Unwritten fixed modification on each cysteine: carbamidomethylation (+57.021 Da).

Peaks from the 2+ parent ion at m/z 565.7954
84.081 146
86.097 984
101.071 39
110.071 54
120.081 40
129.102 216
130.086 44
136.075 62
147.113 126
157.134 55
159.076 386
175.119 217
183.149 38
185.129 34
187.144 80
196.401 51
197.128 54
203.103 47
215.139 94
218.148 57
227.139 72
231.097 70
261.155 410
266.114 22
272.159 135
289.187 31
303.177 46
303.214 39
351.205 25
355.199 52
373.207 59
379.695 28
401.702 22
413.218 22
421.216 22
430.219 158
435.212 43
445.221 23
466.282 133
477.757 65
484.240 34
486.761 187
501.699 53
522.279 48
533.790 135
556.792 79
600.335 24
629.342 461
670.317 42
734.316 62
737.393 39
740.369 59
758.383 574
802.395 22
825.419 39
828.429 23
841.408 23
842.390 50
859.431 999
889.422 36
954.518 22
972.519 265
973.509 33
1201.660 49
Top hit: SALTEYYKR
Est. probability: 0.99
Runners-up: n/a
Molecular formula: C51H79N13O16; Monoisotopic mass: 1129.5768 Da; Precursor mass error: -0.5 ppm; From protein: Pyruvate dehydrogenase E1 component subunit alpha, mitochondrial (SMACR_05316, A0A8S8ZWJ1); Taxon: Sordaria macrospora; Precursor neutral mass: 1129.576 Da; Residues the ladder does not order: none
Assigned peaks: 84.08 (imm K-NH3), 86.10 (imm L/I), 136.08 (imm Y), 157.13 (AL-CO internal), 159.08 (b2), 175.12 (y1), 185.13 (AL internal), 187.14 (LT-CO internal), 197.13 (LT-H2O internal), 203.10 (TE-CO internal), 215.14 (LT internal), 231.10 (TE internal), 272.16 (b3), 303.21 (y2), 355.20 (b4-H2O), 373.21 (b4), 379.70 (y5²⁺), 421.22 (y6-H2O²⁺), 430.22 (y6²⁺), 466.28 (y3), 477.76 (y7-H2O²⁺), 484.24 (b5-H2O), 486.76 (y7²⁺), 522.28 (y8²⁺), 556.79 (parent-H2O²⁺), 629.34 (y4), 740.37 (y5-H2O), 758.38 (y5), 859.43 (y6), 972.52 (y7)

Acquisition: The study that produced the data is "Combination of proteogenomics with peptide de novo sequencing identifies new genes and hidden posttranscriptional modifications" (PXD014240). Sample origin: Sordaria macrospora. Sample details: strain: R19027 (wild type); genotype: wild type; genome: PRJNA391581; material: mycelium; time: 7 days; medium: BMM liquid medium; method: trypsin digestion, pH 8. Enzyme: trypsin.